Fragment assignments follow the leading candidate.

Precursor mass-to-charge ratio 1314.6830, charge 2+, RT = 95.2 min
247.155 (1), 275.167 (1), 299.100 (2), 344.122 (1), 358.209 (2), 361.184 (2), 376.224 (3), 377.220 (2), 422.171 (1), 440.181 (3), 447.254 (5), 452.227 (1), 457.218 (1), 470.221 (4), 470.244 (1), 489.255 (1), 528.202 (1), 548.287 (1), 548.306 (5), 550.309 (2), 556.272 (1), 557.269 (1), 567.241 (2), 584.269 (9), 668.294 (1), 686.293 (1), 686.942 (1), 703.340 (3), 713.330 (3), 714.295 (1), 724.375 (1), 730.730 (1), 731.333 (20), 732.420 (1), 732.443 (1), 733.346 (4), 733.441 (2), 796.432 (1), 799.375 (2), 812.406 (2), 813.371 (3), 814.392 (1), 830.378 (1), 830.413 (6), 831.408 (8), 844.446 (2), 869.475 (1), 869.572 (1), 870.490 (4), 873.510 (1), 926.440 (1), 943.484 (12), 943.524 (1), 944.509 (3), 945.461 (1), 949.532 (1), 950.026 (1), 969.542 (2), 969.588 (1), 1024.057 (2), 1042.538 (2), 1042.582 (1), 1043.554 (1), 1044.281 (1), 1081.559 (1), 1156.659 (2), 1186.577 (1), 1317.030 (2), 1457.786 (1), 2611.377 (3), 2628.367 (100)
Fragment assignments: 275.167 y(2) +QK; 376.224 y(3) +T; 447.254 y(4) +A; 548.306 y(5) +T; 732.420 y(7) +AI; 869.475 y(8) +H; 1457.786 y(14); 949.532 y(18)++; 470.221 b(4); 584.269 b(5) +N; 731.333 b(6) +F; 830.413 b(7) +V; 943.484 b(8) +I; 1042.538 b(9) +V; 358.209 y(3)-H2O; 567.241 b(5)-NH3; 713.330 b(6)-H2O; 714.295 b(6)-NH3; 812.406 b(7)-H2O; 813.371 b(7)-NH3; 556.272 a(5); 703.340 a(6); 2628.367 precursor; 361.184 internal NFV; 950.026 y(18)++ 13C
Proposed sequence: (fo)-VINDNFVIVEGLMSTVHAITATQK [fairly confident, 85%]
Modified residues: formylation on the N-terminus; Elemental formula: C116H190N30O37S; Calculated mass: 2627.3629 Da; Cleavages seen: 13 of 23; Measured neutral mass: 2627.351 Da; Residues whose order the peaks leave open: V1-D4, G11-V16, A18-I19, Q23-K24

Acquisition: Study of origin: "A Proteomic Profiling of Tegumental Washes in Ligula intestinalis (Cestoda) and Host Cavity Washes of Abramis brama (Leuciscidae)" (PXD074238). Recorded for this sample: extract: PBS wash with protease inhibitors. Cleaved with trypsin. Tandem mass spectra were obtained on timsTOF Pro.